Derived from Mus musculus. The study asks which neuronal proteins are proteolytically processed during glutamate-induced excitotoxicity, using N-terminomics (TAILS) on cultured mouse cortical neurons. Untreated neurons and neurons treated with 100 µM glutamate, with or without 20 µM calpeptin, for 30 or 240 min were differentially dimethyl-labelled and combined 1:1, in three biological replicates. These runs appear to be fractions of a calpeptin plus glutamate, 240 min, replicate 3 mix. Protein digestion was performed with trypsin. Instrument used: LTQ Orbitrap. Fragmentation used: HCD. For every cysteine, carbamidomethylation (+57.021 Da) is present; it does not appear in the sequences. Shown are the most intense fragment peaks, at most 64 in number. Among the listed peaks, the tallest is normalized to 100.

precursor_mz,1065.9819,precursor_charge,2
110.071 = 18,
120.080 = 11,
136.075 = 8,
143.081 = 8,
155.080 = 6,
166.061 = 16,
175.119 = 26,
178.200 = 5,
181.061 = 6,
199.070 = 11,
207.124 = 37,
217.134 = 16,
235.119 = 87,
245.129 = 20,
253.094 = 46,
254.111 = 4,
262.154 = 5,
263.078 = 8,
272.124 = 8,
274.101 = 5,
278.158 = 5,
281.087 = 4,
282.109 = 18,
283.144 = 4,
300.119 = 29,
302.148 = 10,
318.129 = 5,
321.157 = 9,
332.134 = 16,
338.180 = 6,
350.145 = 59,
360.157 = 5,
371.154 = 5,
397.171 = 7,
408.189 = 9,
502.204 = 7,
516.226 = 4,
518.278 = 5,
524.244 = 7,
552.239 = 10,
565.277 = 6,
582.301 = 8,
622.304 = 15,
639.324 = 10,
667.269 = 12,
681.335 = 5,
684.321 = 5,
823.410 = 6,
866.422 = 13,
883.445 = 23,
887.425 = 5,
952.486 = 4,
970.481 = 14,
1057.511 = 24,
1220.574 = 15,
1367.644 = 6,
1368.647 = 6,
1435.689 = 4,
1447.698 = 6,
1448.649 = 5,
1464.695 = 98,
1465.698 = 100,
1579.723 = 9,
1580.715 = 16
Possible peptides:
- (+42.01)-SSTPHDPFYSSPFGPFYR [99%]
Elemental formula: C101H131N23O29
Intensity explained: 84%
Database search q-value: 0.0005
Protein: LIM domain-binding protein 2 (Ldb2, O55203)
Position in protein: 2-19
Order taken from the database: S1-T3, P4-H5, P12-F13, P15-F16
Peak annotations:
* 110.071 = immonium H
* 120.080 = immonium F
* 136.075 = immonium Y
* 155.080 = int(GP)
* 175.119 = y1
* 199.070 = b2-H2O
* 207.124 = int(PH-CO)
* 217.134 = int(PF-CO)
* 235.119 = int(PH)
* 245.129 = int(PF)
* 253.094 = int(HD)
* 254.111 = int(SSP-H2O)
* 272.124 = int(SSP)
* 300.119 = b3-H2O
* 302.148 = int(PFG)
* 318.129 = b3
* 321.157 = y2-NH3
* 338.180 = y2
* 350.145 = int(PHD)
* 360.157 = int(DPF)
* 397.171 = b4-H2O
* 408.189 = int(PFY)
* 524.244 = a5
* 552.239 = b5
* 565.277 = y4-NH3
* 582.301 = y4
* 622.304 = y5-NH3
* 639.324 = y5
* 667.269 = b6
* 684.321 = y11^2
* 866.422 = y7-NH3
* 883.445 = y7
* 970.481 = y8
* 1057.511 = y9
* 1220.574 = y10
* 1367.644 = y11
* 1368.647 = y11 M+1
* 1464.695 = y12
* 1465.698 = y12 M+1
* 1579.723 = y13
* 1580.715 = y13 M+1